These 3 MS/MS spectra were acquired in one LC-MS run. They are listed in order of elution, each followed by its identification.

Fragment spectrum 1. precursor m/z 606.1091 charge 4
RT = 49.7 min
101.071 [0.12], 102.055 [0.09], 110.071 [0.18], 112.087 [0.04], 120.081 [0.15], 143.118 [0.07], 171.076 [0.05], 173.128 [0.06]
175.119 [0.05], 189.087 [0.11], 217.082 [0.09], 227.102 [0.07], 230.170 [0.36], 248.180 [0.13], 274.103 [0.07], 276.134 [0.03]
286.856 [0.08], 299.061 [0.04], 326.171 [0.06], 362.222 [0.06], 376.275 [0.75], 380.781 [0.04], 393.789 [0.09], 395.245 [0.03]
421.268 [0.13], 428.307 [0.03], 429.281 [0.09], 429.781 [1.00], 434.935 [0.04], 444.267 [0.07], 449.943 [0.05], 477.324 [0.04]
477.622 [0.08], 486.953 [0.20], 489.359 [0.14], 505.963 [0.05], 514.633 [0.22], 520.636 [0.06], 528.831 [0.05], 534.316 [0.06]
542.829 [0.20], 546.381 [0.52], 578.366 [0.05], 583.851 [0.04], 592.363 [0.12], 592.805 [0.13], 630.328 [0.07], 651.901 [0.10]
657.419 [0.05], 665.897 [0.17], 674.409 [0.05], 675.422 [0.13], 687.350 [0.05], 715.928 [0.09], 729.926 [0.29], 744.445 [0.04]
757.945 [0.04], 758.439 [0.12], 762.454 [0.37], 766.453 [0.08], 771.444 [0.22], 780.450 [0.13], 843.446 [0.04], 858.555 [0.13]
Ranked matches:
  [+229.1629]-RK[+229.1629]DPEVFQTVSEGLK[+229.1629] with an M+1 precursor, 99%
What each peak is:
101.071 [0.12] (imm(Q)), 102.055 [0.09] (imm(E)), 110.071 [0.18] (?), 112.087 [0.04] (imm(R-NH3)), 120.081 [0.15] (imm(F)), 143.118 [0.07] (?), 171.076 [0.05] (?), 173.128 [0.06] (?)
175.119 [0.05] (?), 189.087 [0.11] (int SE-CO), 217.082 [0.09] (int SE), 227.102 [0.07] (int PE), 230.170 [0.36] (whole tag), 248.180 [0.13] (?), 274.103 [0.07] (int SEG), 276.134 [0.03] (int FQ)
286.856 [0.08] (b3+++), 299.061 [0.04] (?), 326.171 [0.06] (int PEV), 362.222 [0.06] (b5+++), 376.275 [0.75] (y1), 380.781 [0.04] (?), 393.789 [0.09] (?), 395.245 [0.03] (b6+++)
421.268 [0.13] (b3-NH3++), 428.307 [0.03] (?), 429.281 [0.09] (?), 429.781 [1.00] (b3++), 434.935 [0.04] (?), 444.267 [0.07] (b7+++), 449.943 [0.05] (?), 477.324 [0.04] (?)
477.622 [0.08] (?), 486.953 [0.20] (b8+++), 489.359 [0.14] (y2), 505.963 [0.05] (?), 514.633 [0.22] (?), 520.636 [0.06] (b9+++), 528.831 [0.05] (?), 534.316 [0.06] (b5-NH3++)
542.829 [0.20] (b5++), 546.381 [0.52] (y3), 578.366 [0.05] (?), 583.851 [0.04] (b6-NH3++), 592.363 [0.12] (b6++), 592.805 [0.13] (?), 630.328 [0.07] (?), 651.901 [0.10] (?)
657.419 [0.05] (y4-H2O), 665.897 [0.17] (b7++), 674.409 [0.05] (?), 675.422 [0.13] (y4), 687.350 [0.05] (?), 715.928 [0.09] (?), 729.926 [0.29] (b8++), 744.445 [0.04] (y5-H2O)
757.945 [0.04] (?), 758.439 [0.12] (?), 762.454 [0.37] (y5), 766.453 [0.08] (?), 771.444 [0.22] (b9-H2O++), 780.450 [0.13] (b9++), 843.446 [0.04] (?), 858.555 [0.13] (b3)

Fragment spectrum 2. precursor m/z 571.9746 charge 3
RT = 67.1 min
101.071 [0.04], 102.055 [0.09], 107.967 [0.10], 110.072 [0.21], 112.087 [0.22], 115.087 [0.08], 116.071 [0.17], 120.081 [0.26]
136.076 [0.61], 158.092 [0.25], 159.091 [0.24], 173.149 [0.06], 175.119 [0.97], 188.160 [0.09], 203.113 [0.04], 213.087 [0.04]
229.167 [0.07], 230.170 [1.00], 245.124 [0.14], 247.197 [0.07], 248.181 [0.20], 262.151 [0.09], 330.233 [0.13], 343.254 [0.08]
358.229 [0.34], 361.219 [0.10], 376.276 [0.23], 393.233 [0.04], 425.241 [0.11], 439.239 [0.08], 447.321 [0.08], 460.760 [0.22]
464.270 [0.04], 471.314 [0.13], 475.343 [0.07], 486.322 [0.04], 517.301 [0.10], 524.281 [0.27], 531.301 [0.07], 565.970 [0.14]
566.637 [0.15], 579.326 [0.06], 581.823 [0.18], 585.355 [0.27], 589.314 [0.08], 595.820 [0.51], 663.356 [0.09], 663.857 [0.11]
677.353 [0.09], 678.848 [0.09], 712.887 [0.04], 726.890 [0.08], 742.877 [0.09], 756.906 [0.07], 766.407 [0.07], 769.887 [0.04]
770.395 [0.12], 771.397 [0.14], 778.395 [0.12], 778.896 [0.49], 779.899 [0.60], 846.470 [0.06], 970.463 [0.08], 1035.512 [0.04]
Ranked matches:
  [+229.1629]-QINVGNALEYVSR with a sodium ion in place of a proton (+21.982 Da); the site is not settled, 90%
What each peak is:
101.071 [0.04] (imm(Q)), 102.055 [0.09] (?), 107.967 [0.10] (?), 110.072 [0.21] (?), 112.087 [0.22] (imm(R-NH3)), 115.087 [0.08] (?), 116.071 [0.17] (?), 120.081 [0.26] (?)
136.076 [0.61] (imm(Y)), 158.092 [0.25] (y1-NH3), 159.091 [0.24] (?), 173.149 [0.06] (?), 175.119 [0.97] (y1), 188.160 [0.09] (?), 203.113 [0.04] (?), 213.087 [0.04] (?)
229.167 [0.07] (?), 230.170 [1.00] (whole tag), 245.124 [0.14] (y2-NH3), 247.197 [0.07] (?), 248.181 [0.20] (?), 262.151 [0.09] (y2), 330.233 [0.13] (a1), 343.254 [0.08] (?)
358.229 [0.34] (b1), 361.219 [0.10] (y3), 376.276 [0.23] (?), 393.233 [0.04] (?), 425.241 [0.11] (?), 439.239 [0.08] (?), 447.321 [0.08] (?), 460.760 [0.22] (?)
464.270 [0.04] (?), 471.314 [0.13] (b2), 475.343 [0.07] (?), 486.322 [0.04] (?), 517.301 [0.10] (?), 524.281 [0.27] (y4), 531.301 [0.07] (?), 565.970 [0.14] (precursor-H2O+++)
566.637 [0.15] (?), 579.326 [0.06] (?), 581.823 [0.18] (?), 585.355 [0.27] (b3), 589.314 [0.08] (?), 595.820 [0.51] (?), 663.356 [0.09] (?), 663.857 [0.11] (?)
677.353 [0.09] (?), 678.848 [0.09] (y12++), 712.887 [0.04] (?), 726.890 [0.08] (?), 742.877 [0.09] (?), 756.906 [0.07] (?), 766.407 [0.07] (?), 769.887 [0.04] (?)
770.395 [0.12] (?), 771.397 [0.14] (?), 778.395 [0.12] (?), 778.896 [0.49] (?), 779.899 [0.60] (?), 846.470 [0.06] (?), 970.463 [0.08] (?), 1035.512 [0.04] (?)

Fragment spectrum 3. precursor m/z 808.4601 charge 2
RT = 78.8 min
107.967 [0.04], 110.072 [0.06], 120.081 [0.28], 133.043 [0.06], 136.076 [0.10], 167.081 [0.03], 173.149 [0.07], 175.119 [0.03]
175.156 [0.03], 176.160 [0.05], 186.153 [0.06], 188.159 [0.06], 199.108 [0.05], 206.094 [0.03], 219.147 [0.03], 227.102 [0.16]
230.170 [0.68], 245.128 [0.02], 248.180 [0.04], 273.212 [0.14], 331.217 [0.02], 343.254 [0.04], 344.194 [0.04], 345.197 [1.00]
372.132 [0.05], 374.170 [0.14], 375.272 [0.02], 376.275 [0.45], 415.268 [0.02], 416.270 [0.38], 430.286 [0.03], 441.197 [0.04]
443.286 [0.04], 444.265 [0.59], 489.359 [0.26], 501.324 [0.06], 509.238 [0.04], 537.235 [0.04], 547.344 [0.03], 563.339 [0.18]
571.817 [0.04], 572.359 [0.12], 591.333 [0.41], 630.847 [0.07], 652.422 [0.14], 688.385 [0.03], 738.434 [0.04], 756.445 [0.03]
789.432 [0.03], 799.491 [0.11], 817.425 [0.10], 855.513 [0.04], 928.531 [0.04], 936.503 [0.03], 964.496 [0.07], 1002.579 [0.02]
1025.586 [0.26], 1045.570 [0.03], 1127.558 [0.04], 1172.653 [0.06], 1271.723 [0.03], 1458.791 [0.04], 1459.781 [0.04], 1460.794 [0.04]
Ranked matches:
  [+229.1629]-DVFPEFYLK[+229.1629], 99%
What each peak is:
107.967 [0.04] (?), 110.072 [0.06] (?), 120.081 [0.28] (imm(F)), 133.043 [0.06] (?), 136.076 [0.10] (imm(Y)), 167.081 [0.03] (?), 173.149 [0.07] (?), 175.119 [0.03] (?)
175.156 [0.03] (?), 176.160 [0.05] (?), 186.153 [0.06] (?), 188.159 [0.06] (?), 199.108 [0.05] (int PE-CO), 206.094 [0.03] (?), 219.147 [0.03] (?), 227.102 [0.16] (int PE)
230.170 [0.68] (whole tag), 245.128 [0.02] (int FP), 248.180 [0.04] (?), 273.212 [0.14] (?), 331.217 [0.02] (?), 343.254 [0.04] (?), 344.194 [0.04] (int VFP), 345.197 [1.00] (b1)
372.132 [0.05] (?), 374.170 [0.14] (int FPE), 375.272 [0.02] (?), 376.275 [0.45] (y1), 415.268 [0.02] (?), 416.270 [0.38] (a2), 430.286 [0.03] (?), 441.197 [0.04] (?)
443.286 [0.04] (?), 444.265 [0.59] (b2), 489.359 [0.26] (y2), 501.324 [0.06] (?), 509.238 [0.04] (?), 537.235 [0.04] (int PEFY), 547.344 [0.03] (?), 563.339 [0.18] (a3)
571.817 [0.04] (?), 572.359 [0.12] (?), 591.333 [0.41] (b3), 630.847 [0.07] (?), 652.422 [0.14] (y3), 688.385 [0.03] (b4), 738.434 [0.04] (?), 756.445 [0.03] (?)
789.432 [0.03] (a5), 799.491 [0.11] (y4), 817.425 [0.10] (b5), 855.513 [0.04] (?), 928.531 [0.04] (y5), 936.503 [0.03] (a6), 964.496 [0.07] (b6), 1002.579 [0.02] (?)
1025.586 [0.26] (y6), 1045.570 [0.03] (?), 1127.558 [0.04] (b7), 1172.653 [0.06] (y7), 1271.723 [0.03] (y8), 1458.791 [0.04] (?), 1459.781 [0.04] (?), 1460.794 [0.04] (?)

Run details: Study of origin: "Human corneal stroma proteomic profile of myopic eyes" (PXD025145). Sample organism: Homo sapiens. Cross-sectional case-control study comparing the corneal stroma proteome of eyes with low versus high myopia, using lenticules removed during small incision lenticule extraction surgery. Nine eyes per group were pooled into three mixtures per group, labelled with TMT and analysed together in one multiplex split into fractions; key proteins were validated by PRM. Sample details: run type: fraction series; material: corneal stroma tissue (surgical lenticule); clinical group: myopia; tmt channels: low myopia (3 pools) and high myopia (3 pools); fraction: fraction 11. Peptides were generated by digestion with trypsin. Which instrument and fragmentation? Q Exactive and HCD.